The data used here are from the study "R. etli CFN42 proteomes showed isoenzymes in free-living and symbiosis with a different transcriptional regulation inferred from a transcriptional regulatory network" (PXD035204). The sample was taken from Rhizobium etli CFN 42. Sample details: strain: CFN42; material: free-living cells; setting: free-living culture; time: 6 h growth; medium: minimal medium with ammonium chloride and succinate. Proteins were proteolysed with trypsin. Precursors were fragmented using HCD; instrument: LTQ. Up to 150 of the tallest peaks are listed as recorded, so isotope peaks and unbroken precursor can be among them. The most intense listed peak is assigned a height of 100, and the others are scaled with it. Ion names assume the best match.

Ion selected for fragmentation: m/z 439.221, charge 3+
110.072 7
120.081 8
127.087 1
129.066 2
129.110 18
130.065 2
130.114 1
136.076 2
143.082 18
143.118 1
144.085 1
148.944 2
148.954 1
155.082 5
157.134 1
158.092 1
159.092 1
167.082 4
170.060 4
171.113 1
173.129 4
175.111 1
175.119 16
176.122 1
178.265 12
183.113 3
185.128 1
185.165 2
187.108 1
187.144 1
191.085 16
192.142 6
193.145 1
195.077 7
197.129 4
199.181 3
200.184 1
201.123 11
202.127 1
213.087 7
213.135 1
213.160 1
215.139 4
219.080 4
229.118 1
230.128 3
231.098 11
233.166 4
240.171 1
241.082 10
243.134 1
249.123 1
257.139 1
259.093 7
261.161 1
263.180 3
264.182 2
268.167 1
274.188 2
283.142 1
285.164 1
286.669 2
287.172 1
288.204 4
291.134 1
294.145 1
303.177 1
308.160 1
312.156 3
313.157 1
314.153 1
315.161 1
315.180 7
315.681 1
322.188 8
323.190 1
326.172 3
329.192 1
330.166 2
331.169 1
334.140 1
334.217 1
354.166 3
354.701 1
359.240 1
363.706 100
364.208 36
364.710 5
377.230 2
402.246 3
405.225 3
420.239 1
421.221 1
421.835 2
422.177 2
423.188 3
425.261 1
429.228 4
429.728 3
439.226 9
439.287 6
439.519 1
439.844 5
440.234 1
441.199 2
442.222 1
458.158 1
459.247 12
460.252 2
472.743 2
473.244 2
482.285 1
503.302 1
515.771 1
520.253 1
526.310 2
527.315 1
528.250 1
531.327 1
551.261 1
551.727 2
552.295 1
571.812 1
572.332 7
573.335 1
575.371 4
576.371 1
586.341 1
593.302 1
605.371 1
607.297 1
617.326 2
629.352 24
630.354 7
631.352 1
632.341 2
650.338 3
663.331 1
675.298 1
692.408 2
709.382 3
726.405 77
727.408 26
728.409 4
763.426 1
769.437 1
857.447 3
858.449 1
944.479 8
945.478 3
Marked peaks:
175.119	y1
322.188	y2
459.247	y3
230.128	y3++
572.332	y4
286.669	y4++
629.352	y5
315.180	y5++
726.405	y6
363.706	y6++
857.447	y7
429.228	y7++
944.479	y8
472.743	y8++
259.093	b2
158.092	y1-NH3
442.222	y3-NH3
709.382	y6-NH3
241.082	b2-H2O
354.166	b3-H2O
441.199	b4-H2O
231.098	a2
127.087	internal PG-CO
143.118	internal GL-CO
155.082	internal PG
171.113	internal GL
173.129	internal IS-CO
183.113	internal IS-H2O
191.085	internal SM-CO
201.123	internal IS
215.139	internal EI-CO
219.080	internal SM
243.134	internal EI
268.167	internal PGL
312.156	internal EIS-H2O
330.166	internal EIS
405.225	internal PGLH
552.295	internal PGLHF
110.072	imm. H
120.081	imm. F
176.122	y1 isotope
202.127	internal IS isotope
287.172	y4++ isotope
313.157	internal EIS-H2O isotope
315.681	y5++ isotope
323.190	y2 isotope
331.169	internal EIS isotope
364.208	y6++ isotope
364.710	y6++ 2nd isotope
429.728	y7++ isotope
460.252	y3 isotope
573.335	y4 isotope
630.354	y5 isotope
631.352	y5 2nd isotope
727.408	y6 isotope
728.409	y6 2nd isotope
858.449	y7 isotope
945.478	y8 isotope
Putative peptide: EEISMPGLHFR (0.99)
Molecular formula: C58H90N16O17S
Share of listed intensity explained: 70%
Bonds covered: 9 of 10
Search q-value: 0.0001
Protein: Protein HflK (hflK, Q2K6H0)
Location: 99-109
Precursor neutral mass: 1314.641 Da
Residues whose order the peaks leave open: none